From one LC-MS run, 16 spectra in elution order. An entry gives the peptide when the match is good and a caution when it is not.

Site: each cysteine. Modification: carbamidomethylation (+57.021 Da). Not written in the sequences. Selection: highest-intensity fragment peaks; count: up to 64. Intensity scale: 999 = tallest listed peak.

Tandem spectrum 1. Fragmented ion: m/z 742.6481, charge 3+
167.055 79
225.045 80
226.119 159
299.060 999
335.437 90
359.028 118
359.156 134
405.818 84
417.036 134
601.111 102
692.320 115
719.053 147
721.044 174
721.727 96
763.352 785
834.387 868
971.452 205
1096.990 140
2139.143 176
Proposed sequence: DKDCQDFSGTTHAACQTQR [90%]
Precursor error: -0.0 ppm
What each peak is:
b(2)-H2O 226.119
b(3) 359.156
y(5) 692.320
y(6) 763.352
y(7) 834.387
y(8) 971.452

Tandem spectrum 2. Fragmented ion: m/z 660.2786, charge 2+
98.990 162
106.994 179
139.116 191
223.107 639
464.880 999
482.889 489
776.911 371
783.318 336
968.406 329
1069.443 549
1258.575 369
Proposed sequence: SYTGQAGDSYDR [90%]
Precursor error: +0.1 ppm
From protein: NADH-ubiquinone oxidoreductase 49 kDa subunit (NAD7, P15689)
What each peak is:
a(2) 223.107
y(7) 783.318
y(9) 968.406
y(10) 1069.443

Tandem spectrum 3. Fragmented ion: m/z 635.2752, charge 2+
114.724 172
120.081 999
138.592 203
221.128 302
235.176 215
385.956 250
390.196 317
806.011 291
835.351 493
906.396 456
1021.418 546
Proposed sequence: FTDAGCDINEK [90%]
Precursor error: +1.2 ppm
What each peak is:
immonium F 120.081
a(2) 221.128
y(3) 390.196
y(7) 835.351
y(8) 906.396
y(9) 1021.418

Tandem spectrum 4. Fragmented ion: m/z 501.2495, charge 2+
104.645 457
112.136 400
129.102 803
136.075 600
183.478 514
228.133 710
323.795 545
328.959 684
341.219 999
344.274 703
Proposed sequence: GVALCCPPK [80%]
What each peak is:
a(2) 129.102
b(3) 228.133
b(4) 341.219

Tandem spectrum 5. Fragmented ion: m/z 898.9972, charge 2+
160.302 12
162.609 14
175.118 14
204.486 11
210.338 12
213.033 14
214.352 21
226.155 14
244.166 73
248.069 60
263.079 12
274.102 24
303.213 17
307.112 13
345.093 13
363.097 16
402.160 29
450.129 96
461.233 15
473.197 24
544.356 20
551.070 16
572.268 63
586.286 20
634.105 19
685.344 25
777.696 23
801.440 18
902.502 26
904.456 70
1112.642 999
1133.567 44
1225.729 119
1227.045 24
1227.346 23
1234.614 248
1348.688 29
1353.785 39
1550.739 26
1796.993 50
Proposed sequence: VASGEQLPLTQEQIKR [90%]
Precursor error: +0.4 ppm
From protein: Uncharacterized protein (GSPATT00001876001, A0D718)
What each peak is:
y(1) 175.118
internal SGE 274.102
y(2) 303.213
internal SGEQ 402.160
y(4) 544.356
b(6) 572.268
b(7) 685.344
y(7) 902.502
y(9) 1112.642
y(10) 1225.729
y(11) 1353.785
p 1796.993

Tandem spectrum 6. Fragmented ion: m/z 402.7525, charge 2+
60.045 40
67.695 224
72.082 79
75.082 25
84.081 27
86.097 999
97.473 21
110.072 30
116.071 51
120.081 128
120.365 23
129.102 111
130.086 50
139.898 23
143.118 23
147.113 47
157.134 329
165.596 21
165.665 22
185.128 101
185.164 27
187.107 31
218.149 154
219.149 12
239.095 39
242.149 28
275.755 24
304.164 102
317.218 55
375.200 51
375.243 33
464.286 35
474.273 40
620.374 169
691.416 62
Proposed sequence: LAGVFVAK [99%]
Precursor error: -0.1 ppm
What each peak is:
immonium V 72.082
immonium K-NH3 84.081
immonium L/I 86.097
immonium F 120.081
y(1)-H2O 129.102
y(1)-NH3 130.086
y(1) 147.113
a(2) 157.134
b(2) 185.128
y(2) 218.149
b(3) 242.149
internal GVF 304.164
y(3) 317.218
internal AGVF 375.200
y(4) 464.286
y(6) 620.374
y(7) 691.416

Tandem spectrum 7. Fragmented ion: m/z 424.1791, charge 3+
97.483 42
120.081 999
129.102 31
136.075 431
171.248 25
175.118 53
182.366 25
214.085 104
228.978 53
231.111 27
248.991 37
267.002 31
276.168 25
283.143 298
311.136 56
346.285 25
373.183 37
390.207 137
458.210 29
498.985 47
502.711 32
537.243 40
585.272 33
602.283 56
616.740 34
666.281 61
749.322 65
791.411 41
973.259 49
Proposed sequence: FYFM(ox)EM(ox)NTR [99%]
Precursor error: -0.3 ppm
What each peak is:
immonium F 120.081
immonium Y 136.075
y(1) 175.118
y(2) 276.168
a(2) 283.143
b(2) 311.136
y(3)-NH3 373.183
y(3) 390.207
b(3) 458.210
y(4) 537.243
y(5)-CH4SO 602.283
y(5) 666.281
y(6)-CH4SO 749.322

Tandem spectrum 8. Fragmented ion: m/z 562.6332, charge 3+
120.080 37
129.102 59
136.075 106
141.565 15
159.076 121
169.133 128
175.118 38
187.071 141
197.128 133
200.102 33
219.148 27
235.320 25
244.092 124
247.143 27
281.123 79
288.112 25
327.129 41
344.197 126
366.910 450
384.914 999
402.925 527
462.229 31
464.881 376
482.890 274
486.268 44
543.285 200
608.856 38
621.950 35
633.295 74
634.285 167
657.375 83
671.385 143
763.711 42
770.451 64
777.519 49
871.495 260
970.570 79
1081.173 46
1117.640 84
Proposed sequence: ADGEPVFVTVKPEAAR [99%]
Precursor error: -0.4 ppm
From protein: Uncharacterized protein (GSPATT00004233001, A0BC72)
What each peak is:
immonium F 120.080
a(2) 159.076
y(1) 175.118
b(2) 187.071
b(3) 244.092
internal PVF 344.197
y(5) 543.285
y(11)^2 608.856
y(12)^2 657.375
y(6) 671.385
y(7) 770.451
y(8) 871.495
y(9) 970.570
y(10) 1117.640

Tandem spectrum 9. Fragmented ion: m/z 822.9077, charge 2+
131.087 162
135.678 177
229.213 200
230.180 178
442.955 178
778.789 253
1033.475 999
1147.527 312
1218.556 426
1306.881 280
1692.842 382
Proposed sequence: ALLEANPDLDSETTR [60%]
What each peak is:
y(9) 1033.475
y(10) 1147.527
y(11) 1218.556

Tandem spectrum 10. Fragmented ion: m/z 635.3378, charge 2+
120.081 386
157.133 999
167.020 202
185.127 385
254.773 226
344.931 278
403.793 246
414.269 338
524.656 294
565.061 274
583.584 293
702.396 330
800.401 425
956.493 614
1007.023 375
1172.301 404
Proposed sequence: ALEGVDVGDIGPK [90%]
Precursor error: -0.1 ppm
From protein: Acyl-coenzyme A oxidase (GSPATT00034456001, A0C2G1)
What each peak is:
a(2) 157.133
b(2) 185.127
y(4) 414.269
y(8) 800.401
y(10) 956.493

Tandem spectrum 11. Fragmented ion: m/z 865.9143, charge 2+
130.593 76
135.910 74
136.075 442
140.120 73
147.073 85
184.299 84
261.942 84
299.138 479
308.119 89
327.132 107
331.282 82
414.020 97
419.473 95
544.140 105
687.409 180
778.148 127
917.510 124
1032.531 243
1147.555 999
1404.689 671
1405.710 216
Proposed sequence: YYGSLDDTEAQTVIR [90%]
Precursor error: -1.1 ppm
From protein: Uncharacterized protein (GSPATT00020858001, A0DVY8)
What each peak is:
immonium Y 136.075
a(2) 299.138
b(2) 327.132
y(6) 687.409
y(8) 917.510
y(9) 1032.531
y(10) 1147.555
y(13) 1404.689

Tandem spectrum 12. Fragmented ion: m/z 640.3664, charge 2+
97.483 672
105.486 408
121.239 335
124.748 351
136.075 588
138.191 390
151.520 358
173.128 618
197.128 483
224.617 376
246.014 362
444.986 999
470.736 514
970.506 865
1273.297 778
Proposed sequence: VPLPEVEANLAK [60%]
What each peak is:
b(2) 197.128
y(9) 970.506

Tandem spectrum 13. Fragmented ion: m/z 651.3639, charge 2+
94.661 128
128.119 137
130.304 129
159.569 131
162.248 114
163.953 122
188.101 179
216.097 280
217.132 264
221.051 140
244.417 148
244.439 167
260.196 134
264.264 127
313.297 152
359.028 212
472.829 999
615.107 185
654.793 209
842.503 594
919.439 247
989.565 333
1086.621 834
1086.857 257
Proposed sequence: NTPFGQANLVIK [90%]
Precursor error: -0.5 ppm
What each peak is:
a(2) 188.101
b(2) 216.097
y(2) 260.196
y(8) 842.503
y(9) 989.565
y(10) 1086.621

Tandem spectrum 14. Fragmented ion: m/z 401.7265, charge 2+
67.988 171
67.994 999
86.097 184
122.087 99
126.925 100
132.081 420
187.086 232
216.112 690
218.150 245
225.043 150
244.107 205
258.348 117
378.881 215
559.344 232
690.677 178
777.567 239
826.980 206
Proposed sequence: GWLDIAK [70%]
What each peak is:
immonium L/I 86.097
a(2) 216.112
y(2) 218.150
b(2) 244.107
y(5) 559.344

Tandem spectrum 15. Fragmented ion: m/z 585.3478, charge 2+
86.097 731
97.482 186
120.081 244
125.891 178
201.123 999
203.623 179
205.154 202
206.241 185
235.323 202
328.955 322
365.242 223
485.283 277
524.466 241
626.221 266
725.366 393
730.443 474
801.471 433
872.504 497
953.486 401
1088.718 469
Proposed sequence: LSPAATDLILR [90%]
Precursor error: -0.4 ppm
What each peak is:
immonium L/I 86.097
b(2) 201.123
y(9)^2 485.283
y(6) 730.443
y(7) 801.471
y(8) 872.504

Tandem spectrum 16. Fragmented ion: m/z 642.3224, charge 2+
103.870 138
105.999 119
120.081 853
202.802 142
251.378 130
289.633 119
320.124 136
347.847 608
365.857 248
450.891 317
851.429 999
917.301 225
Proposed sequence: GDFLTSNNFLR [60%]
What each peak is:
immonium F 120.081
b(3) 320.124
y(7) 851.429

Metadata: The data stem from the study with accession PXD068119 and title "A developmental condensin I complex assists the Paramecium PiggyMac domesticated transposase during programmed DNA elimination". This one is from Paramecium tetraurelia. The study asks how the Paramecium PiggyMac (Pgm) domesticated transposase and its PgmL partners are targeted during programmed DNA elimination. Proximity labelling proteomes of Pgm and PgmL4a revealed condensin I subunits, and immunoprecipitations of a developmental condensin tested its physical links to the cleavage machinery. Enzyme: trypsin. Run on timsTOF Pro 2.